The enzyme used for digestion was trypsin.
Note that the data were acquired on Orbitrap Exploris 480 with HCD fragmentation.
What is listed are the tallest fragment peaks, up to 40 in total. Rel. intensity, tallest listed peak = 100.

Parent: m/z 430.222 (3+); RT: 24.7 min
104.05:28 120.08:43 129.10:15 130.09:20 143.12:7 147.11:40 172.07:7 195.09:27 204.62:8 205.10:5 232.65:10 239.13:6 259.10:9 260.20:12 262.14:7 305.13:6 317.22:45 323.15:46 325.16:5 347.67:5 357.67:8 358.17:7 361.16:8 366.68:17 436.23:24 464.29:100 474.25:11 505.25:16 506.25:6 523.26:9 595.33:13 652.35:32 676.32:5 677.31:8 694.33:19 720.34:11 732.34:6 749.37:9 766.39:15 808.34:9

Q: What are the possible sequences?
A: GHQLSNGMFGIK (prob. 99%)

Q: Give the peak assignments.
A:
104.05	imm(M)
120.08	imm(F)
129.10	y1-H2O
130.09	y1-NH3
147.11	y1
172.07	internal NG
195.09	b2
205.10	internal FG
232.65	y4²⁺
259.10	internal SNG
260.20	y2
262.14	b5²⁺
305.13	b3-H2O
317.22	y3
323.15	b3
347.67	b7²⁺
436.23	b4
464.29	y4
505.25	b5-H2O
523.26	b5
595.33	y5
652.35	y6
676.32	b7-H2O
677.31	b7-NH3
694.33	b7
749.37	y7-NH3
766.39	y7
808.34	b8-NH3

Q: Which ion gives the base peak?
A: You are looking at y4 at m/z 464.29, which corresponds to the last 4 residues (FGIK), charge 1+.

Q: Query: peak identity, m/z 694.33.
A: At m/z 694.33 the ion is b7, which denotes the first 7 residues (GHQLSNG), charge 1+.